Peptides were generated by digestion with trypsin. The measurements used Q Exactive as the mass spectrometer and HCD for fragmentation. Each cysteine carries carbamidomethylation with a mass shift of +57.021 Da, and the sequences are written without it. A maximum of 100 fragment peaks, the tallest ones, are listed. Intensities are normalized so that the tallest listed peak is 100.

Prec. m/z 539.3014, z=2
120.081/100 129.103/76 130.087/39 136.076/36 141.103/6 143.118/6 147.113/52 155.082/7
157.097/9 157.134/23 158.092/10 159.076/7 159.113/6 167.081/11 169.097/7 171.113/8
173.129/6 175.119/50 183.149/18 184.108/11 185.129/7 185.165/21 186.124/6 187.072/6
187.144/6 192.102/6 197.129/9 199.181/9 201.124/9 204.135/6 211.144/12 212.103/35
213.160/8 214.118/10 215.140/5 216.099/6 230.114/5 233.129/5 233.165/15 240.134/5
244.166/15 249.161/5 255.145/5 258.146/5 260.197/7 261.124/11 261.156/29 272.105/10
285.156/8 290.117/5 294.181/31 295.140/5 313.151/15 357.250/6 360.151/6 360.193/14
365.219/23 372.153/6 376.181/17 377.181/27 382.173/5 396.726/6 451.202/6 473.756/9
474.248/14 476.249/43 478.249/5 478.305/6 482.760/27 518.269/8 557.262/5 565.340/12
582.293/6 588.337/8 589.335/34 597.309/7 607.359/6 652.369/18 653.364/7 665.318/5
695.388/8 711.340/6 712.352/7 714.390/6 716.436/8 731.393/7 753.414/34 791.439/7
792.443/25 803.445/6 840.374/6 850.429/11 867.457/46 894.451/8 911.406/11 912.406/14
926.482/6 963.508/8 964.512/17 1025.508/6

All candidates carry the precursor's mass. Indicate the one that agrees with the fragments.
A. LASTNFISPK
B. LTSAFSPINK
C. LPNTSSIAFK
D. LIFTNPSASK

Choice C, LPNTSSIAFK.

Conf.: very high
Matched peaks: 120.081 [imm(F)] | 129.103 [y1-H2O] | 130.087 [y1-NH3] | 147.113 [y1] | 183.149 [a2] | 211.144 [b2] | 294.181 [y2] | 295.140 [int. PNT-H2O] | 313.151 [int. PNT] | 365.219 [y3] | 473.756 [y9-H2O++] | 474.248 [y9-NH3++] | 478.305 [y4] | 482.760 [y9++] | 565.340 [y5] | 582.293 [b6-H2O] | 652.369 [y6] | 753.414 [y7] | 850.429 [y8-NH3] | 867.457 [y8] | 964.512 [y9]